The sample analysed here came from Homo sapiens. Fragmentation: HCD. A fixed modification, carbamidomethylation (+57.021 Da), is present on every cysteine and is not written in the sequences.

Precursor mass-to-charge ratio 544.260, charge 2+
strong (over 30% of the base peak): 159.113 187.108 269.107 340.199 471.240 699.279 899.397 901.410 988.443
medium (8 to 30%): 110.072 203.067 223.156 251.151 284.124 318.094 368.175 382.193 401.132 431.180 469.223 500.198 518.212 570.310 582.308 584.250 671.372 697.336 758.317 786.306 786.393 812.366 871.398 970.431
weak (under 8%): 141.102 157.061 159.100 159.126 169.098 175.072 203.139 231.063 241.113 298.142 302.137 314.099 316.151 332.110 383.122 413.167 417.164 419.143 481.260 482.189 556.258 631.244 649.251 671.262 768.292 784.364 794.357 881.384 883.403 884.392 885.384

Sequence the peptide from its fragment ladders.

Given a precursor m/z of 544.260 and a charge of 2+, the neutral mass equals 1086.505 Da.

From a start of water plus a proton (19.018), the y ions read from the C-terminal end:
y2 203.139: +184.121 = a gap that fits A + L/I (order open)
y3 340.199: +137.060 = H
y4 471.240: +131.041 = M
y5 570.310: +99.070 = V
y7 786.393: +216.083 = a gap that fits D + T, or E + S (order open)
y8 901.410: +115.017 = D
y9 988.443: +87.033 = S
How far from the last y ion to MH+? 99.07 = V

b series from the N-terminal end, starting value H+ (1.007):
b2 187.108: +186.101 = a gap that fits S + V (order open)
b3 302.137: +115.029 = D
b4 417.164: +115.027 = D
b5 518.212: +101.048 = T
b(n) 885.384: +367.172 = a gap (residues unknown)
Beyond the last b ion, up to the whole peptide (MH+, less water): 184.12 = a gap that fits A + L/I (order open)

So far the sequence reads VSDDTVMH[184.121 Da], with masses in place of the unread parts.

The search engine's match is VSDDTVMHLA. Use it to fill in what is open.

The gap of 184.121 is LA, calculated 184.121.
The peptide's calculated mass is 1086.502 Da.

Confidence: 0.99
Ions assigned: 110.072 -> imm. H; 159.113 -> a2; 169.098 -> b2-H2O; 175.072 -> internal-SD-CO; 187.108 -> b2; 203.067 -> internal-SD; 203.139 -> y2; 223.156 -> internal-HL-CO; 231.063 -> internal-DD; 241.113 -> internal-MH-CO; 251.151 -> internal-HL; 269.107 -> internal-MH; 284.124 -> b3-H2O; 298.142 -> internal-DTV-H2O; 302.137 -> b3; 314.099 -> internal-DDT-H2O; 316.151 -> internal-DTV; 318.094 -> internal-SDD; 332.110 -> internal-DDT; 340.199 -> y3; 368.175 -> internal-VMH; 382.193 -> internal-MHL; 417.164 -> b4; 419.143 -> internal-SDDT; 431.180 -> internal-DDTV; 469.223 -> internal-TVMH; 471.240 -> y4; 481.260 -> internal-VMHL; 500.198 -> b5-H2O; 518.212 -> b5; 570.310 -> y5; 786.393 -> y7; 883.403 -> y8-H2O; 885.384 -> b8; 901.410 -> y8; 970.431 -> y9-H2O; 988.443 -> y9